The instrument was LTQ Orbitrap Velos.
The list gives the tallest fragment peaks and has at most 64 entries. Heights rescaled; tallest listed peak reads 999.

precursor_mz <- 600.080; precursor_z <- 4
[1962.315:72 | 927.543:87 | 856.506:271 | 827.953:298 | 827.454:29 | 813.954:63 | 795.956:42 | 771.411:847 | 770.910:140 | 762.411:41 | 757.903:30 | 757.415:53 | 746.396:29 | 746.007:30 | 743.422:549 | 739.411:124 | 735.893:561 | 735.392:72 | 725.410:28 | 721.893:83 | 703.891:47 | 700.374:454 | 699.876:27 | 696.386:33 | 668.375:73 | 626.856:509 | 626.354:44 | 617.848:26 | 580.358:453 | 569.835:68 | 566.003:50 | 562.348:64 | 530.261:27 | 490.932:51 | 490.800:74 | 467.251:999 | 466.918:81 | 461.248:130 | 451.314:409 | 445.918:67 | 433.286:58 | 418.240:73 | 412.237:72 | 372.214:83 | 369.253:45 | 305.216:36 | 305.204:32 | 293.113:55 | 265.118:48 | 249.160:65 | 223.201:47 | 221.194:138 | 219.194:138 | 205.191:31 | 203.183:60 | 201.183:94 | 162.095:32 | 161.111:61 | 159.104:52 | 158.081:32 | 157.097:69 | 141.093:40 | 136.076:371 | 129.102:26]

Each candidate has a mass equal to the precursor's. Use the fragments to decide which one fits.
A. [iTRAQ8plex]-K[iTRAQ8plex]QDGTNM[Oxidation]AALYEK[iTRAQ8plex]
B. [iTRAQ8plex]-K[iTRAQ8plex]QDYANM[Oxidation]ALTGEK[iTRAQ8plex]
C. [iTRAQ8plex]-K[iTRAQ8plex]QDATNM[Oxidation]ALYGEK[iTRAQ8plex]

The answer is A, [iTRAQ8plex]-K[iTRAQ8plex]QDGTNM[Oxidation]AALYEK[iTRAQ8plex]. Matching the b and y ions to the spectrum gives 14 for A, 5 for B and 5 for C.

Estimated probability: 99%
Matched peaks: 451.314 is y1 | 580.358 is y2 | 743.422 is y3 | 372.214 is y3++ | 856.506 is y4 | 927.543 is y5 | 433.286 is b2++ | 490.800 is b3++ | 569.835 is b5++ | 626.856 is b6++ | 700.374 is b7++ | 735.893 is b8++ | 771.411 is b9++ | 827.953 is b10++ | 562.348 is y2-H2O | 725.410 is y3-H2O | 617.848 is b6-H2O++ | 762.411 is b9-H2O++ | 265.118 is int YE-CO | 293.113 is int YE | 136.076 is Y immonium | 305.216 is intact tag